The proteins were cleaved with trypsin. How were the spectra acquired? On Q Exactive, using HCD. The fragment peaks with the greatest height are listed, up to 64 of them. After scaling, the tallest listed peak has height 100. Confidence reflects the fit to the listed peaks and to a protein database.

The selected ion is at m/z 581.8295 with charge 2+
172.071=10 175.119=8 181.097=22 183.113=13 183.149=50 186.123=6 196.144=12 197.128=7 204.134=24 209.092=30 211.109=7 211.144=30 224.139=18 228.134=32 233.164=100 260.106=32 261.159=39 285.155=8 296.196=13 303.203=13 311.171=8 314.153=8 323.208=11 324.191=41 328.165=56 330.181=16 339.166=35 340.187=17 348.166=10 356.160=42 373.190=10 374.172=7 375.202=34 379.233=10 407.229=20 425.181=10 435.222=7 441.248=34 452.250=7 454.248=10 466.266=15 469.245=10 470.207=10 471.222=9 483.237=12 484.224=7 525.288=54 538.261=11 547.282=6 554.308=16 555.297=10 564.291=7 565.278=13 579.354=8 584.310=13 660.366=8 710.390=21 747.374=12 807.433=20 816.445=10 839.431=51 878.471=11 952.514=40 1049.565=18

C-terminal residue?
Lysine, written K.

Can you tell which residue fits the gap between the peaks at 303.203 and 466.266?
Gap 163.063: tyrosine (Y), residue mass 163.063.

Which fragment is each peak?
| m/z | ion |
|---|---|
| 204.134 | y2 +GK |
| 303.203 | y3 +V |
| 466.266 | y4 +Y |
| 579.354 | y5 +L |
| 710.390 | y6 +M |
| 839.431 | y7 +E |
| 952.514 | y8 +L |
| 1049.565 | y9 +P |
| 525.288 | y9++ |
| 211.144 | b2 +IP |
| 584.310 | b5 +LEM |
| 186.123 | y2-H2O |
| 183.149 | a2 |
| 340.187 | internal PLE |
| 374.172 | internal LEM |
| 747.374 | internal PLEMLY |

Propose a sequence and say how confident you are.
IPLEMLYVGK
Estimated confidence: very high, 99%